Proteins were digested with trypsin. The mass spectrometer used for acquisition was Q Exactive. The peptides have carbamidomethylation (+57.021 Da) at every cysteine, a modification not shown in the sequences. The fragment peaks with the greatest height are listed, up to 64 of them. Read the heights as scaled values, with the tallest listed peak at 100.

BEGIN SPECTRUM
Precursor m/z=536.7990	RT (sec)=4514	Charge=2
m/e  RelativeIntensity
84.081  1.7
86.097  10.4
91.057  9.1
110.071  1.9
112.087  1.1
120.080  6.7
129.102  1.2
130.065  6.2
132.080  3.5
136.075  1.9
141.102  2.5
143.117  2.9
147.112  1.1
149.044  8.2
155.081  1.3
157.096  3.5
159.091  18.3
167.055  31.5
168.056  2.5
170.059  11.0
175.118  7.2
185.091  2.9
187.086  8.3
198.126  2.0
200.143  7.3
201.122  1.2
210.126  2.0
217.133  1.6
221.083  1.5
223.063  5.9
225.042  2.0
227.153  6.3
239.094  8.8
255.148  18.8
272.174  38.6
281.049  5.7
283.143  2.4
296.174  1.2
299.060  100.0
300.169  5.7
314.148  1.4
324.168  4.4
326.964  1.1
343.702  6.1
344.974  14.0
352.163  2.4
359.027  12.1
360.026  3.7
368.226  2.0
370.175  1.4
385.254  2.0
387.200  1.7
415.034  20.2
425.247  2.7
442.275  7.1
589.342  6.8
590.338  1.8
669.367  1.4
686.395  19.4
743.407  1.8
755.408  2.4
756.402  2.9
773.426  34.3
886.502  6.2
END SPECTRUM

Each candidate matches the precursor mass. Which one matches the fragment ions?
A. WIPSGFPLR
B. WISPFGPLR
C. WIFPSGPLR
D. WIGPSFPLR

WISPFGPLR, labeled B.

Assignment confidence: 99%
What each peak is: y1 175.118 | y3 385.254 | y4 442.275 | y5 589.342 | y6 686.395 | y6(2+) 343.702 | y7 773.426 | y8 886.502 | b2 300.169 | b3 387.200 | y3-NH3 368.226 | y4-NH3 425.247 | y6-NH3 669.367 | y7-NH3 756.402 | a2 272.174 | Imm-L/I 86.097 | Imm-R-NH3 112.087 | Imm-F 120.080 | Imm-W 159.091